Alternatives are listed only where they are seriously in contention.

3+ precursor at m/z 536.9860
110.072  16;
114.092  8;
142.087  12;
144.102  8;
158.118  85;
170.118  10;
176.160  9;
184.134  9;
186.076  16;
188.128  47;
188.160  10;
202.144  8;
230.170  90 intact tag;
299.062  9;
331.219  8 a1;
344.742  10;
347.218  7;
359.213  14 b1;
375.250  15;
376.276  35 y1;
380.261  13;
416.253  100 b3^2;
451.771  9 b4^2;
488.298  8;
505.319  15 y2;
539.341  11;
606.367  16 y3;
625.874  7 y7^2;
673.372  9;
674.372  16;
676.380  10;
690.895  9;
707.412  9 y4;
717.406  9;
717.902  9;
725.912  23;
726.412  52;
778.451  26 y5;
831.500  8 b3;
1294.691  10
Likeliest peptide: [TMT6plex]-EK[TMT6plex]DATTEK[TMT6plex]
Match probability: 0.99
Next best: -
PTMs: a TMT 6/10/11-plex tag on the N-terminus, a TMT 6/10/11-plex tag on K2 and a TMT 6/10/11-plex tag on K8
Formula: C61[13C]12H124N13[15N]3O23
Precursor mass error: +1.4 ppm
Intensity explained: 42%
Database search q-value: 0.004
Termini: one end was not made by the enzyme
Order not fixed by the main ion series: K2-D3

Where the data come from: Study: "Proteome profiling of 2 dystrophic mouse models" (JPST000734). Organism(s): Mus musculus. The sample: strain: C57BL/6 background; material: tibialis anterior muscle; health: mixed: healthy and Duchenne muscular dystrophy models; time: 80 weeks of age; multiplexed genotypes: wild type, mdx, mdx52 (3 mice each); fraction: IEF fraction 60. The proteins were cleaved with trypsin. Instrument: Q Exactive (fragmentation by HCD).